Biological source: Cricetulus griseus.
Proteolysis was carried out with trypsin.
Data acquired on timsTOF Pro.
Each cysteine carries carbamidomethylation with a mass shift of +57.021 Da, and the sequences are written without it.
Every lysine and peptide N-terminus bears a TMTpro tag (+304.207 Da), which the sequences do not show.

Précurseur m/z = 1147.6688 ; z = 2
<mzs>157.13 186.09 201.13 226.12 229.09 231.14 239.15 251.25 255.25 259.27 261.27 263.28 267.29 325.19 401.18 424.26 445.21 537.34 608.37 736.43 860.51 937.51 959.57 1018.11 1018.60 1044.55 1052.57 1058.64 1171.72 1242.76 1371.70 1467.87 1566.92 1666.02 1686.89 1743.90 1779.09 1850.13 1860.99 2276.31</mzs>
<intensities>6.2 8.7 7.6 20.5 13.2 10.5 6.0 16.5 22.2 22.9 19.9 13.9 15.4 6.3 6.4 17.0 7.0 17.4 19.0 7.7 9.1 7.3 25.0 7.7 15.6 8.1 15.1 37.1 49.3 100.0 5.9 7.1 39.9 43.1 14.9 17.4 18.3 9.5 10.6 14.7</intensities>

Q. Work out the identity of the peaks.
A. 226.12 -> int(PQ) | 325.19 -> int(PQV) | 424.26 -> int(PQVV) | 445.21 -> y(5) | 537.34 -> int(PQVVL) | 608.37 -> int(PQVVLA) | 860.51 -> b(5) | 937.51 -> y(10)-H2O | 959.57 -> b(6) | 1052.57 -> y(11) | 1058.64 -> b(7) | 1171.72 -> b(8) | 1242.76 -> b(9) | 1467.87 -> b(11) | 1666.02 -> b(13) | 1779.09 -> b(14) | 1850.13 -> b(15)

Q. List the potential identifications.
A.
  LLAEEVVLAPQVVLAQGGSP	0.99

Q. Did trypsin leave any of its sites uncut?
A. Zero missed sites.

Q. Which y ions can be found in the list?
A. y5 and y11.